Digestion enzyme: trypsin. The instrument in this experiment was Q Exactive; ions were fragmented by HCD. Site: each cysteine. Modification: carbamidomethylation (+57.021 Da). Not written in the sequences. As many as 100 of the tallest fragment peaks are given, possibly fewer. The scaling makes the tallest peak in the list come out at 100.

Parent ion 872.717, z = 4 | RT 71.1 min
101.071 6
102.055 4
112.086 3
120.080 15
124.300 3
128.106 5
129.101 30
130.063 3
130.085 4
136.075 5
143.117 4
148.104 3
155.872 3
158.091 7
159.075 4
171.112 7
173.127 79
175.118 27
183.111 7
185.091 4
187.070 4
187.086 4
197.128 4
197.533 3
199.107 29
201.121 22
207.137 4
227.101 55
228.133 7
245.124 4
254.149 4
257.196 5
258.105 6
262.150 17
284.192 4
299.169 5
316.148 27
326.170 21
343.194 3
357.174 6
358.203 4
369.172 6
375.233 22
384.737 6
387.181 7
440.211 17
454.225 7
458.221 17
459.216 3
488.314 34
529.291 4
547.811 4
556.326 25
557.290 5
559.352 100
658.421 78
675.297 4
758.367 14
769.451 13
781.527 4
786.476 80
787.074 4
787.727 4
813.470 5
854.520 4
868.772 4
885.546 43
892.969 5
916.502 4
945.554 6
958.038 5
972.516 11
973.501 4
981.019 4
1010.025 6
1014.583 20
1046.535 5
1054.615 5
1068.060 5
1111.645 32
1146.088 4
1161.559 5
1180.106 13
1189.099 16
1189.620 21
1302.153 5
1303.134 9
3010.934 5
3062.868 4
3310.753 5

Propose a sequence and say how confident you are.
SLDAAVKKQIITEFGTKEGDTGSPEVQVALLSR
Estimated probability: 0.99
Runners-up: nothing close

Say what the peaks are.
101.071 -> immonium Q, 102.055 -> immonium E, 112.086 -> immonium R-NH3, 120.080 -> immonium F, 143.117 -> int AV-CO, 158.091 -> y1-NH3, 159.075 -> int GT, 171.112 -> int AV, 173.127 -> a2, 175.118 -> y1, 183.111 -> b2-H2O, 185.091 -> int SP, 187.070 -> int DA, 199.107 -> int PE-CO, 201.121 -> b2, 227.101 -> int PE, 228.133 -> int VQ, 245.124 -> y2-NH3, 257.196 -> int KK, 258.105 -> int DAA, 262.150 -> y2, 284.192 -> int VAL, 299.169 -> int QVA, 316.148 -> b3, 326.170 -> int PEV, 343.194 -> b7^2, 357.174 -> int EVQ, 358.203 -> y3-NH3, 369.172 -> b4-H2O, 375.233 -> y3, 384.737 -> y7-H2O^2, 387.181 -> b4, 440.211 -> b5-H2O, 454.225 -> int PEVQ, 458.221 -> b5, 488.314 -> y4, 529.291 -> a6, 547.811 -> y10-NH3^2, 556.326 -> y10^2, 557.290 -> b6, 559.352 -> y5, 658.421 -> y6, 769.451 -> y7-NH3, 786.476 -> y7, 813.470 -> b8, 885.546 -> y8, 1014.583 -> y9, 1054.615 -> b10, 1111.645 -> y10, 1180.106 -> b23-H2O^2, 1189.099 -> b23^2, 1302.153 -> b25^2

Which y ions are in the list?
y1, y2, y3, y4, y5, y6, y7, y8, y9 and y10.

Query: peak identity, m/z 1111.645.
The peak at m/z 1111.645 is y10: the last 10 residues (PEVQVALLSR), charge 1+.